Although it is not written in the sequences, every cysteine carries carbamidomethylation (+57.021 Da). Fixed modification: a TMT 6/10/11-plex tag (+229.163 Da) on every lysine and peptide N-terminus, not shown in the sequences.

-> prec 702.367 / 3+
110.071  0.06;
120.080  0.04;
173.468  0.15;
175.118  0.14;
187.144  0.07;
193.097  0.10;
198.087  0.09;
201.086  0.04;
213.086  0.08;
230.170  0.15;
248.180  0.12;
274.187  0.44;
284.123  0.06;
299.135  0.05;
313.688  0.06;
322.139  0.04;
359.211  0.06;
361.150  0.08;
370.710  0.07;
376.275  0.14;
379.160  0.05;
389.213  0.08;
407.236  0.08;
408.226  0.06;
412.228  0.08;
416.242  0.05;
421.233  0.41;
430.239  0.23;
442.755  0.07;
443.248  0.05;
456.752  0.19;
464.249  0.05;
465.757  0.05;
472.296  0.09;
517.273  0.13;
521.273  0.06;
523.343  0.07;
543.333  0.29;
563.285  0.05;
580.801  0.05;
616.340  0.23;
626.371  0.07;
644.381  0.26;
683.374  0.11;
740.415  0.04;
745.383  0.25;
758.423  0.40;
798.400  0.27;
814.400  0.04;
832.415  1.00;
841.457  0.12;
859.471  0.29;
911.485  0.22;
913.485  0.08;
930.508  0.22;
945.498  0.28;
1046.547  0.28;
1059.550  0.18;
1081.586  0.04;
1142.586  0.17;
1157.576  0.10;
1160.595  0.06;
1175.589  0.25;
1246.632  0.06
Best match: EIATNTAETLSEVQDVR
Posterior probability: 0.99
Modified residues: only the fixed ones
Molecular formula: C85[13C]4H150N23[15N]O34
Monoisotopic mass: 2104.0851 Da
Stretches of unproven order: none
Ion assignments:
- y1, 175.118
- internal AE, 201.086
- intact tag, 230.170
- y2, 274.187
- b1, 359.211
- y3, 389.213
- y8-H2O²⁺, 464.249
- b2, 472.296
- y4, 517.273
- b3, 543.333
- y5, 616.340
- b4-H2O, 626.371
- b4, 644.381
- b5-H2O, 740.415
- y6, 745.383
- b5, 758.423
- y7-H2O, 814.400
- y7, 832.415
- b6-H2O, 841.457
- b6, 859.471
- b7-NH3, 913.485
- b7, 930.508
- y8, 945.498
- y9, 1046.547
- b8, 1059.550
- b9-H2O, 1142.586
- y10-H2O, 1157.576
- b9, 1160.595
- y10, 1175.589
- y11, 1246.632

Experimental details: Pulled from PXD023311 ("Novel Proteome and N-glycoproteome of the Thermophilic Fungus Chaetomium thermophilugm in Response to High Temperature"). Derived from Thermochaetoides thermophila. Recorded for this sample: strain: CGMCC 3.17990; material: mycelium; medium: CCM medium; time: 3 days growth; temperature: 30, 50 and 55 °C mixed in one TMT set; fraction: 4. The enzyme used for digestion was trypsin. MS2 spectra: HCD, acquired on Q Exactive Plus.